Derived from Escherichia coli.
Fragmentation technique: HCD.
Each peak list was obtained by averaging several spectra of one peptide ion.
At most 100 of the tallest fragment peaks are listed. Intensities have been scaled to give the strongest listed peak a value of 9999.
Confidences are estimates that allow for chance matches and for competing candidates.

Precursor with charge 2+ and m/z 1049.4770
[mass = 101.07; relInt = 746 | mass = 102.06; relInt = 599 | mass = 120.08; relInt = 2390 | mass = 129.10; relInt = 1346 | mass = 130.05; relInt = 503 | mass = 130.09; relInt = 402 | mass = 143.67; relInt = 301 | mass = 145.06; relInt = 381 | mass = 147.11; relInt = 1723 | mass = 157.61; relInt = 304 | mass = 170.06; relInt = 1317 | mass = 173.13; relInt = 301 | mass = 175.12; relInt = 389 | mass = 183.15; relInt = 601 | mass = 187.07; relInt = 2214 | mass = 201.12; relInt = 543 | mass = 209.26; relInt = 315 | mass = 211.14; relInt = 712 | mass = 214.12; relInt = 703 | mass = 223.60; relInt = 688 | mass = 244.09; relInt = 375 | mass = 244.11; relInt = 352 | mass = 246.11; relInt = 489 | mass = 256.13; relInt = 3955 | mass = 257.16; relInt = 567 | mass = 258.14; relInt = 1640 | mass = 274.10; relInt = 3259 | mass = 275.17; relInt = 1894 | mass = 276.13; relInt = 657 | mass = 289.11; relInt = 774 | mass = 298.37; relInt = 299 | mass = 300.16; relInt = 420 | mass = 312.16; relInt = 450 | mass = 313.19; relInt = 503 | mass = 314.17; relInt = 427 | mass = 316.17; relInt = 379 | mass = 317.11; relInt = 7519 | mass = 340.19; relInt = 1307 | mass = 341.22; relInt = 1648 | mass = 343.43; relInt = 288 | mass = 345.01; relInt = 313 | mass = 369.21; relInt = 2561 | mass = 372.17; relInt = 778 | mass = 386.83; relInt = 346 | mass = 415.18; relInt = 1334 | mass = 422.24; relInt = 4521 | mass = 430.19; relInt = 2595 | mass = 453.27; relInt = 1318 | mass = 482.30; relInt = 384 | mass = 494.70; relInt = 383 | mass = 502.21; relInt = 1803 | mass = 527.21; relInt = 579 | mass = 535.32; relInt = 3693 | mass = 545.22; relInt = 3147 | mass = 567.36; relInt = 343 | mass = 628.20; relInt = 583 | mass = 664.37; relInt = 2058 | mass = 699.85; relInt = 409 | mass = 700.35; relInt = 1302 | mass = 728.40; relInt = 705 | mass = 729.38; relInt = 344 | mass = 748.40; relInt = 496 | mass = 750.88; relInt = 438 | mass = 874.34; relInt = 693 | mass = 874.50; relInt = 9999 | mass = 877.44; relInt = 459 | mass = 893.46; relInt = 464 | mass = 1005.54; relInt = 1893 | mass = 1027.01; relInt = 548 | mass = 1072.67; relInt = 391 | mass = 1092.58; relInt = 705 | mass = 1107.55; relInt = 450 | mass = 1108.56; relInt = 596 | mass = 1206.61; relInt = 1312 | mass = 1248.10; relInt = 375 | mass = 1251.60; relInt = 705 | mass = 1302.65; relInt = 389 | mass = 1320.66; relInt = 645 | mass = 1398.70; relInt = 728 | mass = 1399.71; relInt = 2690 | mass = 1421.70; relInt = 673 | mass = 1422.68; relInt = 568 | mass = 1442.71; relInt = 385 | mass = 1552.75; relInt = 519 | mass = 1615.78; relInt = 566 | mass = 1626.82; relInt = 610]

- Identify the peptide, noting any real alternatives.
  SGEID(co2)MTNNSMPIELFQK (prob. 99%)

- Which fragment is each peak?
  147.11,y1
275.17,y2
422.24,y3
535.32,y4
664.37,y5
874.50,y7
1005.54,y8
1092.58,y9
1206.61,y10
1320.66,y11
1421.70,y12
1552.75,y13
145.06,b2
274.10,b3
129.10,y1-H2O
130.09,y1-NH3
257.16,y2-H2O
258.14,y2-NH3
1302.65,y11-H2O
246.11,a3
300.16,int(GEI)
340.19,int(PIE)
453.27,int(PIEL)
728.40,int(PIELFQ)
101.07,imm Q
102.06,imm E
120.08,imm F

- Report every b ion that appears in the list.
  b2 and b3.

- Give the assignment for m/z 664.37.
  m/z 664.37 = y5; the last 5 residues (ELFQK), charge 1+.

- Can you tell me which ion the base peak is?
  m/z 874.50 is identified as y7, representing the last 7 residues (PIELFQK), charge 1+.